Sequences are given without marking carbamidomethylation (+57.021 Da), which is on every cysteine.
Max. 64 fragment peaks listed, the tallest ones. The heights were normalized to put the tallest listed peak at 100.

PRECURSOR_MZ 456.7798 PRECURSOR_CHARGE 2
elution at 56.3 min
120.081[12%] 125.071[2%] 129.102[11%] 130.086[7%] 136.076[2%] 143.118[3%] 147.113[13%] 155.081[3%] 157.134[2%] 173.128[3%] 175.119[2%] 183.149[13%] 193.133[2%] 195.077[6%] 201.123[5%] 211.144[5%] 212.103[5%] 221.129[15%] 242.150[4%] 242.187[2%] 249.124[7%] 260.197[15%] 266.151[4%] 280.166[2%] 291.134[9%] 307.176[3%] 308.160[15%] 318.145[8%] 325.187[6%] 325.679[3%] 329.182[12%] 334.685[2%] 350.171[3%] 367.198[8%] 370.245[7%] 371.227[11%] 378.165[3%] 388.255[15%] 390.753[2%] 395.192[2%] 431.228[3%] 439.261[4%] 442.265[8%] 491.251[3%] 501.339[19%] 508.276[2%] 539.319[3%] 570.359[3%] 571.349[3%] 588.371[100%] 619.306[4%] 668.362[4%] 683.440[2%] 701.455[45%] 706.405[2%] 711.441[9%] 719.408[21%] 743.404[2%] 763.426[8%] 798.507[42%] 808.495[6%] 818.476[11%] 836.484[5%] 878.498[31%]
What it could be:
1. NPLSLQLK: high
Modifications: none
Mass error: +1.1 ppm
Intensity explained: 66%
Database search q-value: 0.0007
Order taken from the database: none
Interpreted peaks:
ion	m/z
y1	147.113
y2	260.197
y3	388.255
y4	501.339
y5	588.371
y6	701.455
y7	798.507
b2	212.103
b3	325.187
y1-H2O	129.102
y1-NH3	130.086
y2-H2O	242.187
y3-H2O	370.245
y3-NH3	371.227
y5-H2O	570.359
y5-NH3	571.349
y6-H2O	683.440
y7-H2O²⁺	390.753
b2-NH3	195.077
b3-H2O	307.176
b3-NH3	308.160
b4-NH3	395.192
b5-NH3	508.276
int(LS-CO)	173.128
int(PL-CO)	183.149
int(LS)	201.123
int(PL)	211.144
int(LQ)	242.150
int(SLQ)	329.182
int(LSLQ)	442.265
int(PLSLQ)	539.319

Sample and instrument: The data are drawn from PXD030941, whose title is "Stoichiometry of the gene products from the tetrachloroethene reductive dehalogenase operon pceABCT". Digestion enzyme: trypsin. Measured on Orbitrap Exploris 480.